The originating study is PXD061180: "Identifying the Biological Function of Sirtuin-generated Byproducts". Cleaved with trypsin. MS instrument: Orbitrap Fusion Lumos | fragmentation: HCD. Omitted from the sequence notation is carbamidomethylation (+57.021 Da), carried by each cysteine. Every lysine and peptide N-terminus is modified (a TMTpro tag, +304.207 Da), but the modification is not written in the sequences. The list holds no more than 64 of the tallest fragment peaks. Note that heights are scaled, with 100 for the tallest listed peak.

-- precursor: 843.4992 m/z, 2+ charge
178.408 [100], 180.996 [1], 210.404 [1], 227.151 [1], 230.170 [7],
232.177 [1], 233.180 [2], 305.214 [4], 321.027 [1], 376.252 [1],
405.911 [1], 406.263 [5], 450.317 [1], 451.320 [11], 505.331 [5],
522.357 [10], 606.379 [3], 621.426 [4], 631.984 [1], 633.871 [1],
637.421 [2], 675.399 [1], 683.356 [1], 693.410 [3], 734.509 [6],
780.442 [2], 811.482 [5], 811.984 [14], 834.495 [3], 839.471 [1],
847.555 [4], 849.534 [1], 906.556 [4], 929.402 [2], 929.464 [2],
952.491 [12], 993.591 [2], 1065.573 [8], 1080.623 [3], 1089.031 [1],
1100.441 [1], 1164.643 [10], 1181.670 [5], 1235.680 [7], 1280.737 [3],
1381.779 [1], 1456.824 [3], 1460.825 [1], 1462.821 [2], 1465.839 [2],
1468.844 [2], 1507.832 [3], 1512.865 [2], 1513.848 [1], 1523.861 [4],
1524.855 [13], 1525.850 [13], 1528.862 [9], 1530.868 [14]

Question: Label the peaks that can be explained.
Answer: {"451.320": "y1", "522.357": "y2", "621.426": "y3", "734.509": "y4", "849.534": "y5", "906.556": "y6", "993.591": "y7", "1080.623": "y8", "1181.670": "y9", "1280.737": "y10", "406.263": "b1", "505.331": "b2", "606.379": "b3", "693.410": "b4", "780.442": "b5", "952.491": "b7", "1065.573": "b8", "1164.643": "b9", "1235.680": "b10", "675.399": "b4-H2O", "834.495": "p-H2O++", "305.214": "whole tag"}

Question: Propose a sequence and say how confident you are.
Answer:
1) TVTSSGDLVAK (confidence 99%)

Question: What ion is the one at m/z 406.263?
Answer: m/z 406.263 represents b1, namely the first residue (T), charge 1+.

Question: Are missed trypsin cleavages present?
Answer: None were missed.

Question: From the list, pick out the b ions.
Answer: b1, b2, b3, b4, b5, b7, b8, b9 and b10.

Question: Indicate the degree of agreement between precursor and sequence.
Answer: Taking 843.5001 as the calculated m/z, the error equals -1.1 ppm.